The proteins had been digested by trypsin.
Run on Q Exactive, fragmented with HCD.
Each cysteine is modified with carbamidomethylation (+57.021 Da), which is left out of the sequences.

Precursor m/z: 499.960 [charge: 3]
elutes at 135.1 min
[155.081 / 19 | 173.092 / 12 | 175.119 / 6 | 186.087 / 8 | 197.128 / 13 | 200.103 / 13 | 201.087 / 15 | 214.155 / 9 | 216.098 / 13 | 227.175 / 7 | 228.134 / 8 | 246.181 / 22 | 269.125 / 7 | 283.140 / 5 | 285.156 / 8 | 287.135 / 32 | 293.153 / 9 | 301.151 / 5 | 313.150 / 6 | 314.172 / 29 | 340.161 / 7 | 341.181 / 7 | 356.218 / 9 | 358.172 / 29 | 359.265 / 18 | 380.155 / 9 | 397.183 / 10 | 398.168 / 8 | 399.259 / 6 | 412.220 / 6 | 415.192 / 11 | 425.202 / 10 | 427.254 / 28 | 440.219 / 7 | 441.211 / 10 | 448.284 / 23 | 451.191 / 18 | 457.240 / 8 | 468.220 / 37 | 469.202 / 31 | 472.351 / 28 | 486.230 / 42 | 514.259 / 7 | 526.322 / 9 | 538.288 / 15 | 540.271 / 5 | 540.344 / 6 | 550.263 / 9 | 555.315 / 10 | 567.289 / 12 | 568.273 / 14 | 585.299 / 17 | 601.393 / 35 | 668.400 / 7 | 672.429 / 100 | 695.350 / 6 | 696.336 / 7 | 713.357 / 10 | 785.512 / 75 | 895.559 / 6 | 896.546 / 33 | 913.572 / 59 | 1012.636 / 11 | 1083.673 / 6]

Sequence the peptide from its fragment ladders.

At charge 3+, a precursor m/z of 499.960 gives a neutral mass of 1496.858 Da.

y ladder (C-terminus first), start = water + proton (19.018):
y2 246.181: +227.163 = a gap (could be K + V, in either order)
y3 359.265: +113.084 = L/I
y4 472.351: +113.086 = L/I
y5 601.393: +129.042 = E
y6 672.429: +71.036 = A
y7 785.512: +113.083 = L/I
y8 913.572: +128.060 = Q
y9 1012.636: +99.064 = V
y10 1083.673: +71.037 = A
MH+ - last y ion: 414.19 = residues not identified by this step

b-ion series, N-terminus onward, starting at 1.007 (a proton):
b? 200.103: +199.096 = a gap (could be A + Q, in either order)
b? 301.151: +101.048 = T
b? 415.192: +114.041 = N
b? 486.230: +71.038 = A
b? 585.299: +99.069 = V
b? 713.357: +128.058 = Q

From these steps alone: [gap 199.096]TNAVQLAELL[gap 227.163]. I and L are not distinguished.

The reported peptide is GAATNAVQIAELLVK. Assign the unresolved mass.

Gap 199.096 -> GAA (199.096)
Gap 227.163 -> VK (227.163)
Its calculated mass is 1496.856 Da, and the precursor gives 1496.858.

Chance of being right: 99%
Labelled peaks: [(155.081, "internal AT-H2O"), (173.092, "internal AT"), (186.087, "internal NA"), (200.103, "b3"), (201.087, "internal AE"), (216.098, "internal TN"), (227.175, "internal LL"), (228.134, "internal VQ"), (246.181, "y2"), (269.125, "internal ATN-H2O"), (283.140, "b4-H2O"), (285.156, "internal NAV"), (287.135, "internal ATN"), (301.151, "b4"), (314.172, "internal IAE"), (356.218, "internal ELL"), (358.172, "internal AATN"), (359.265, "y3"), (397.183, "b5-H2O"), (398.168, "b5-NH3"), (415.192, "b5"), (427.254, "internal IAEL"), (448.284, "y8-H2O²⁺"), (468.220, "b6-H2O"), (469.202, "b6-NH3"), (472.351, "y4"), (486.230, "b6"), (567.289, "b7-H2O"), (568.273, "b7-NH3"), (585.299, "b7"), (601.393, "y5"), (672.429, "y6"), (695.350, "b8-H2O"), (696.336, "b8-NH3"), (713.357, "b8"), (785.512, "y7"), (895.559, "y8-H2O"), (896.546, "y8-NH3"), (913.572, "y8"), (1012.636, "y9"), (1083.673, "y10")]